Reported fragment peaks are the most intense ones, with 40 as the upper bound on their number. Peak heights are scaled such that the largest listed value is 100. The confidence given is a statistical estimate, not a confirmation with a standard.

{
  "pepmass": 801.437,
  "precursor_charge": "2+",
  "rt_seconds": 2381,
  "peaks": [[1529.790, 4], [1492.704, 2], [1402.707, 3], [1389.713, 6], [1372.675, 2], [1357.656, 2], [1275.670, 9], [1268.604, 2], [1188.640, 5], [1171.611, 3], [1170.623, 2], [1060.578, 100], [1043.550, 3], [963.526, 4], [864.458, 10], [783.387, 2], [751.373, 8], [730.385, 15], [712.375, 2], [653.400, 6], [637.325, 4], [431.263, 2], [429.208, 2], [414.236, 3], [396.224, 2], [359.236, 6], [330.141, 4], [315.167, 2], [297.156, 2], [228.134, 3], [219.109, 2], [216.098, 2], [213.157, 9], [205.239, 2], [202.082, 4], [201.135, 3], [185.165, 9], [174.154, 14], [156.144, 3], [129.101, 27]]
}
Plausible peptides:
* VLNSQPVLNYDALR - secure, 99%
Modifications: none
Molecular formula: C71H116N20O22
Share of listed intensity explained: 68%
Cleavages seen: 9 of 13
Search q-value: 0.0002
Ion assignments: 185.165 [a2]; 202.082 [internal NS]; 213.157 [b2]; 216.098 [internal SQ]; 228.134 [internal LN]; 297.156 [internal LNS-H2O]; 315.167 [internal LNS]; 330.141 [internal NSQ]; 359.236 [y3]; 396.224 [b4-H2O]; 414.236 [b4]; 637.325 [y5]; 751.373 [y6]; 864.458 [y7]; 963.526 [y8]; 1043.550 [y9-NH3]; 1060.578 [y9]; 1170.623 [y10-H2O]; 1171.611 [y10-NH3]; 1188.640 [y10]; 1275.670 [y11]; 1372.675 [y12-NH3]; 1389.713 [y12]

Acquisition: Proteolysis: trypsin.